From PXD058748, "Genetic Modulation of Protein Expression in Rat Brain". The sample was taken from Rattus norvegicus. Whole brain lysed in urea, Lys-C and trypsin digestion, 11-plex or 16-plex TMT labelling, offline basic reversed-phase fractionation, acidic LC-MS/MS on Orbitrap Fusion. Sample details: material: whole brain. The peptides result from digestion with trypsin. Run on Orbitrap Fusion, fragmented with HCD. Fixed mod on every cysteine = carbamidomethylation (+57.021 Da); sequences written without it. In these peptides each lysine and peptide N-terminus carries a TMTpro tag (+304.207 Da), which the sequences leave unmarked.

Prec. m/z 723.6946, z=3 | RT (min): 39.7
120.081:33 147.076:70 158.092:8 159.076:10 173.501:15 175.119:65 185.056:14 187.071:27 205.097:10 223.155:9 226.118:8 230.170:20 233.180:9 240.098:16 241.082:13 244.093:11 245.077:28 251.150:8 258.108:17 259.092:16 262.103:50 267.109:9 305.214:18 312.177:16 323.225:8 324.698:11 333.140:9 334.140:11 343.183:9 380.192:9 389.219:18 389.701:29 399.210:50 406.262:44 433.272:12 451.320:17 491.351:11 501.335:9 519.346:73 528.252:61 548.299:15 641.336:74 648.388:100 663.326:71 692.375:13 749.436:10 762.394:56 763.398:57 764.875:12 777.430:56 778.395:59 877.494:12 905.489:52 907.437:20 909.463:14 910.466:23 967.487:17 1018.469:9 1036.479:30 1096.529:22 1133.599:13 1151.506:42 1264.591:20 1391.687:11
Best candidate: TIEEQLDEEHLESHR
Conf.: very strong, 99%
Calculated monoisotopic mass: 2168.0670 Da
Intensity explained: 61%
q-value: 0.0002
Neutral mass: 2168.062 Da
Peak annotations: 648.388 -> b3+, 641.336 -> y5+, 519.346 -> b2+, 175.119 -> y1+, 528.252 -> y4+, 778.395 -> y6+, 777.430 -> b4+, 905.489 -> b5+, 399.210 -> y3+, 406.262 -> b1+, 1151.506 -> y9+, 1036.479 -> y8+, 389.701 -> y6++, 245.077 -> int. DE, 1264.591 -> y10+, 907.437 -> y7+, 305.214 -> cleaved tag, 258.108 -> int. EQ, 312.177 -> y2+, 259.092 -> int. EE, 240.098 -> int. EQ-H2O, 1133.599 -> b7+, 241.082 -> int. EE-H2O, 877.494 -> a5+, 764.875 -> b10++, 1391.687 -> b9+, 491.351 -> a2+, 749.436 -> a4+, 267.109 -> int. EH, 501.335 -> b2-H2O+, 1018.469 -> y8-H2O+, 380.192 -> int. EHL, 223.155 -> int. HL-CO, 251.150 -> int. HL, 158.092 -> y1-NH3+